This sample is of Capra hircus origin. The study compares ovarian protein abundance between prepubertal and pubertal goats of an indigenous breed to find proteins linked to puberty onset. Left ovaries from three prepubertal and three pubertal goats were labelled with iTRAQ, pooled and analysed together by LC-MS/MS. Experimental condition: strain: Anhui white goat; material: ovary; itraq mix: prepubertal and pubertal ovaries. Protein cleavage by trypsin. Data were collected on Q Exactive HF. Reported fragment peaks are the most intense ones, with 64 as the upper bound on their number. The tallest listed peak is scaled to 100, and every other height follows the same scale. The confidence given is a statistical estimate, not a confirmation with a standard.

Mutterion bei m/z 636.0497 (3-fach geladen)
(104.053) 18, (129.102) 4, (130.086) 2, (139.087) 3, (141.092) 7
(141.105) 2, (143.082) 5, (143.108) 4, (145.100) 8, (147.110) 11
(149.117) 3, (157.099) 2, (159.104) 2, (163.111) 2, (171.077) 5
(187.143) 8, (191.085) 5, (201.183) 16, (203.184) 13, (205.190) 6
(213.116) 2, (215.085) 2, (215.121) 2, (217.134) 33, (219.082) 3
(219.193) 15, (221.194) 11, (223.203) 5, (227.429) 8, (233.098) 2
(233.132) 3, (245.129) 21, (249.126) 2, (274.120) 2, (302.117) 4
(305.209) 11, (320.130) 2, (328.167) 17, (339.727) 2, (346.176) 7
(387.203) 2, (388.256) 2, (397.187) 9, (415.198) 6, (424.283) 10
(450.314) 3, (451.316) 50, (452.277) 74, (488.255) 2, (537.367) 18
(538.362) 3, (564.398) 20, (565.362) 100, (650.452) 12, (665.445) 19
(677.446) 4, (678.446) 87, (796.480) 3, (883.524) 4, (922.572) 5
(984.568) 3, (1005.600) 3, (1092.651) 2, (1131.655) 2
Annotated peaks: 565.362 b2; 678.446 b3; 452.277 b1; 451.316 y1; 217.134 int(PF-CO); 245.129 int(PF); 564.398 y2; 665.445 y3; 104.053 immonium M; 537.367 a2; 328.167 int(PFT-H2O); 650.452 a3; 305.209 cleaved tag; 424.283 a1; 346.176 int(PFT); 922.572 b5; 883.524 y5; 796.480 y4; 1005.600 b6-H2O; 984.568 y6; 1092.651 b7-H2O
Ranked matches:
1. [iTRAQ8plex]-FLIPFTSMTLK[iTRAQ8plex], probability 99%
Modifications: an iTRAQ 8-plex tag on the N-terminus and an iTRAQ 8-plex tag on K11
Calculated monoisotopic mass: 1905.1259 Da
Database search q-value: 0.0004
Neutral mass: 1905.127 Da